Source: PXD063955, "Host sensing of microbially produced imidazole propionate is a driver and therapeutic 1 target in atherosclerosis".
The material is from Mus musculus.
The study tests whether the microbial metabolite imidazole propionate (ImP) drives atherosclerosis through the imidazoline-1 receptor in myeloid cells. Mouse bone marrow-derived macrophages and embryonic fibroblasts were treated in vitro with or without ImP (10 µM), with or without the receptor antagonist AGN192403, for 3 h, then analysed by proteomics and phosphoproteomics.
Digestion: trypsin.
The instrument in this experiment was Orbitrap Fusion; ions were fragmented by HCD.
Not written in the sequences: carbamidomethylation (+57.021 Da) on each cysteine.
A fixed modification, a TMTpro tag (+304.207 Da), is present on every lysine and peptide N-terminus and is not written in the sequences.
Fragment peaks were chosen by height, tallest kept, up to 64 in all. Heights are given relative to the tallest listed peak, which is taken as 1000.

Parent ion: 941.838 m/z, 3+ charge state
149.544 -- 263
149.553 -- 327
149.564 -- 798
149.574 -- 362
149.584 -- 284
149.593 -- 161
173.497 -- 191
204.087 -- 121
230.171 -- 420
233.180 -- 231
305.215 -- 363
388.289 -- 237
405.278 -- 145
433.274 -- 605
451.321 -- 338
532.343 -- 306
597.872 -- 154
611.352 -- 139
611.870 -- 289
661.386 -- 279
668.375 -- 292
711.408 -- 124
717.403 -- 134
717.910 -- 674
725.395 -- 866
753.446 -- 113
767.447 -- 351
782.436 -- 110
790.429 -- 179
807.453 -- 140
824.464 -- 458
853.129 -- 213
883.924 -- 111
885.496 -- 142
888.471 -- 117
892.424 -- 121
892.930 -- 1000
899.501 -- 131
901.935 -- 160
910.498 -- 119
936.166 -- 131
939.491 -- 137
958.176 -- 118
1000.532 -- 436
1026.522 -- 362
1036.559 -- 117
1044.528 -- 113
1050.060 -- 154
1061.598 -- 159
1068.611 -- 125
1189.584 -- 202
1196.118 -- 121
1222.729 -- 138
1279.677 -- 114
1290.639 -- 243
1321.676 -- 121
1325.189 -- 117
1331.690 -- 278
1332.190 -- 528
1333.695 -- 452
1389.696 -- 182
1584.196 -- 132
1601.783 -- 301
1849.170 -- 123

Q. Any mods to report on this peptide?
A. No.

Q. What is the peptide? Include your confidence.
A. {"QVEEKPDVTYSDVGGCK": "secure, 99%"}

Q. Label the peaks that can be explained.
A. 725.395: y4, 717.910: b7^2, 433.274: b1, 824.464: y5, 1000.532: b12^2, 305.215: tag ion, 1026.522: y7, 767.447: b8^2, 451.321: y1, 532.343: b2, 1601.783: y12, 668.375: y3, 611.870: b5^2, 661.386: b3, 1290.639: y9, 1189.584: y8, 1389.696: y10, 790.429: b4, 1050.060: b13^2, 405.278: a1, 611.352: y2, 1222.729: b5, 939.491: y6, 899.501: b10^2, 936.166: prec-NH3^3, 1196.118: y16^2

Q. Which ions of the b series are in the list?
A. b1, b2, b3, b4, b5, b7, b8, b10, b12 and b13.